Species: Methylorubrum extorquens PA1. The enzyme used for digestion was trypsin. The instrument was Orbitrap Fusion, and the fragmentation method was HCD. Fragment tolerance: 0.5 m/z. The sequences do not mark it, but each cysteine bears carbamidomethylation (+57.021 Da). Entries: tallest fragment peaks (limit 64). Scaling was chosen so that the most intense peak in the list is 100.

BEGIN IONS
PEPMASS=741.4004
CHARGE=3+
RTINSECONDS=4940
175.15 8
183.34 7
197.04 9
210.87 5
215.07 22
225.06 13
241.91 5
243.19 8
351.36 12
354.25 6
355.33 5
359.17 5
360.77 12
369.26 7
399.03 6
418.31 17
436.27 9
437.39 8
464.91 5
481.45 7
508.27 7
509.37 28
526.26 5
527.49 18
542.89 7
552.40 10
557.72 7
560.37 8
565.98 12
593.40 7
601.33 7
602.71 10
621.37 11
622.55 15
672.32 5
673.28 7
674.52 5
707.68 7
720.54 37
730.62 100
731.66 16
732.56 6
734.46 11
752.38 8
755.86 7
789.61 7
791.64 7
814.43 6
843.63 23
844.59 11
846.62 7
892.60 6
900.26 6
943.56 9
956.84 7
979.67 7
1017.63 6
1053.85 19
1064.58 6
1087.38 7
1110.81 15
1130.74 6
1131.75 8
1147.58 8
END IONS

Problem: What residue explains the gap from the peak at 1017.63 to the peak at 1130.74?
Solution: The distance between the peaks is 113.11, which fits the residue mass of leucine or isoleucine (L/I), 113.08.

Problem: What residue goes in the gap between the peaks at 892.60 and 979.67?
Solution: The observed gap, 87.07, agrees with the residue mass of serine (S), 87.03.

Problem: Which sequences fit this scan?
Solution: LEREFNLDLISTAPSVVYR
Reliability: 0.99
Lower-ranked matches: none in contention

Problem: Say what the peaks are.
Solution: 175.15: y(1) +R; 720.54: y(6); 360.77: y(6)^2; 892.60: y(8) +TA; 979.67: y(9) +S; 243.19: b(2) +LE; 789.61: b(6); 1017.63: b(8) +LD; 509.37: b(8)^2; 1130.74: b(9) +L; 565.98: b(9)^2; 622.55: b(10)^2 +I

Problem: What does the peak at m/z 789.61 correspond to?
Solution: m/z 789.61, ion b(6), the first 6 residues (LEREFN), charge 1+.

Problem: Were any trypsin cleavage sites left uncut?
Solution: 1 (after R3).